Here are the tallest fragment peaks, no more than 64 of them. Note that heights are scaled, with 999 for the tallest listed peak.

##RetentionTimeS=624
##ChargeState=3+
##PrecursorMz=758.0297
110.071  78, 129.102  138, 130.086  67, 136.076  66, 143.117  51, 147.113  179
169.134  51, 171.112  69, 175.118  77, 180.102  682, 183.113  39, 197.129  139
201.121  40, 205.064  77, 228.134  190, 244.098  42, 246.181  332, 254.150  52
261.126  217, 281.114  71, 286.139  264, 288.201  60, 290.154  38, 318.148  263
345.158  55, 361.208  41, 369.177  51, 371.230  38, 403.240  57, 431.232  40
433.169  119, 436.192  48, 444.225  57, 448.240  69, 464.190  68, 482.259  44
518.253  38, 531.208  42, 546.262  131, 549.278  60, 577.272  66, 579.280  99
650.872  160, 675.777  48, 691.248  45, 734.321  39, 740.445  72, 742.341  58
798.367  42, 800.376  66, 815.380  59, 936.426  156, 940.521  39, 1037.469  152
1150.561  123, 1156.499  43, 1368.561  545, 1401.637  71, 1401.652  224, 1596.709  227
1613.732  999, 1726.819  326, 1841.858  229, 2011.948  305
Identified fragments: 110.071 immonium H | 129.102 y1-H2O | 130.086 y1-NH3 | 136.076 immonium Y | 143.117 internal-GL-CO | 147.113 y1 | 171.112 internal-GL | 197.129 b2-CH4SO | 205.064 internal-M(ox)G | 246.181 y2 | 254.150 b3-CH4SO | 261.126 b2 | 286.139 internal-GLD | 290.154 a3 | 318.148 b3 | 361.208 y3 | 403.240 a4 | 431.232 b4 | 448.240 y4 | 464.190 internal-PDGGH | 482.259 b5-CH4SO | 546.262 b5 | 577.272 internal-PDGGHL | 579.280 y5 | 742.341 y6 | 798.367 y15-H2O++ | 936.426 y8 | 1037.469 y9 | 1150.561 y10 | 1401.652 y13 | 1596.709 y15-NH3 | 1613.732 y15 | 1726.819 y16 | 1841.858 y17 | 2011.948 y19
What it could be: {"IM(ox)GLDLPDGGHLTHGYMSDVK": "confident, 99%"}
Molecular formula: C98H154N26O32S2
Calculated mass: 2271.0664 Da
Precursor mass error: +0.4 ppm
Intensity explained: 65%
Bond coverage: 15 of 20
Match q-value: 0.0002
Residues whose order the peaks leave open: I1-M2, P7-D8, G9-H11, H14-G15

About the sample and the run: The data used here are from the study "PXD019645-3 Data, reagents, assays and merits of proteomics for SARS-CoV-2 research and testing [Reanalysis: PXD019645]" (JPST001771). Protease: trypsin. Measurements were performed with Orbitrap Fusion Lumos as the instrument.